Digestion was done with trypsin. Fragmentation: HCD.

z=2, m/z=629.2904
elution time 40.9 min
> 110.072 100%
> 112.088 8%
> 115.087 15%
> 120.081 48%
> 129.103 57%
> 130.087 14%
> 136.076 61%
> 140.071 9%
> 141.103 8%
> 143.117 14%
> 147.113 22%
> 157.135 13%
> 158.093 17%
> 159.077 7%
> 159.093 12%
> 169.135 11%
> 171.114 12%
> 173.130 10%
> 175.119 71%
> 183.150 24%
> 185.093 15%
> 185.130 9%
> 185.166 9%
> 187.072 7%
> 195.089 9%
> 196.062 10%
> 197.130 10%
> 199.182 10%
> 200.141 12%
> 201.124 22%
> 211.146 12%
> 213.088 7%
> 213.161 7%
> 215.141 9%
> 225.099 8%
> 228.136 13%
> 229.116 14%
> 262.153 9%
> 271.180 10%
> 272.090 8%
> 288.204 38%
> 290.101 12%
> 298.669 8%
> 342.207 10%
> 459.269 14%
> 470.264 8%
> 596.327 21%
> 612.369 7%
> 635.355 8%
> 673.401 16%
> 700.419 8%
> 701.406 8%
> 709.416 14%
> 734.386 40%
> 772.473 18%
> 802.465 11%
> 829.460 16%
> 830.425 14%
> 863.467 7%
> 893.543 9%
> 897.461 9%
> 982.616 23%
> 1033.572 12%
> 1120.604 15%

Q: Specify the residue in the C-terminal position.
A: Arginine, R.

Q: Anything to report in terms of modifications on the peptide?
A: The answer is no.

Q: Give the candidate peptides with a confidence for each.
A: SSDAYPFDISR - 98%

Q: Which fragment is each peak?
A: 175.119 = y1, 262.153 = y2, 734.386 = y6, 897.461 = y7, 290.101 = b3, 158.093 = y1-NH3, 272.090 = b3-H2O, 112.088 = immonium R-NH3, 120.081 = immonium F, 136.076 = immonium Y

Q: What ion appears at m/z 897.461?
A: mz=897.461; ion=y7; description=the last 7 residues (YPFDISR), charge 1+

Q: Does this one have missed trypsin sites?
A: No site was missed.

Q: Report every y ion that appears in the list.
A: y1, y2, y6 and y7.

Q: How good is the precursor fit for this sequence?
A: From the calculated m/z, 629.2909, an error of -0.9 ppm follows.